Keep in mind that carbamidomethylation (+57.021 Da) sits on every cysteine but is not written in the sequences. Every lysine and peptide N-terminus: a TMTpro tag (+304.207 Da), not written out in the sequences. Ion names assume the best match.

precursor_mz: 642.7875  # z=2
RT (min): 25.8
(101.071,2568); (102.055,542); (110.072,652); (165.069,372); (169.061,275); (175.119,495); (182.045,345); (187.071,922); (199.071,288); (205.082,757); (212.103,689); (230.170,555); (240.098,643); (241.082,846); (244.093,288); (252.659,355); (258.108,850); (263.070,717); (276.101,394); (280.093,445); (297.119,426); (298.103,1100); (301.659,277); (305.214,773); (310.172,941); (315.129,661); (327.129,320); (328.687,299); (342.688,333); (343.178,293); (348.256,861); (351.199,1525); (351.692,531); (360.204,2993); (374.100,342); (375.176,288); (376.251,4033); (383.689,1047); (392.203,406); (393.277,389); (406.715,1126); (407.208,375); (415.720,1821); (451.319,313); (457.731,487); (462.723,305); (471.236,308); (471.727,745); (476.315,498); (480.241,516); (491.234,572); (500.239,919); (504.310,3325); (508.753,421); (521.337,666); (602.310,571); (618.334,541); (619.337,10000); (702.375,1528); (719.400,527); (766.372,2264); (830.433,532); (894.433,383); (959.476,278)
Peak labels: 619.34: b3+ | 376.25: b1+ | 504.31: b2+ | 101.07: Q immonium | 766.37: b4+ | 702.38: b4-CH4SO+ | 187.07: y2-H2O+ | 348.26: a1+ | 258.11: int(EGA) | 305.21: intact tag | 205.08: y2+ | 315.13: int(QEG) | 240.10: int(EGA-H2O) | 602.31: b3-NH3+ | 102.06: E immonium | 830.43: b5-CH4SO+ | 476.32: a2+ | 297.12: int(QEG-H2O) | 894.43: b5+ | 244.09: y3-H2O+ | 959.48: b6-CH4SO+
Leading candidate: AQDM(ox)QEGAD
Probability: 98%
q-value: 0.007
Residues the ladder does not order: E6-G7, A8-D9

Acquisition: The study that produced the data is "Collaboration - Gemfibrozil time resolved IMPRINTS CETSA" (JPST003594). Organism: Homo sapiens. Conditions of this sample: strain: PC3; fraction: 12. The proteins underwent trypsin digestion. MS instrument: Q Exactive | fragmentation: HCD.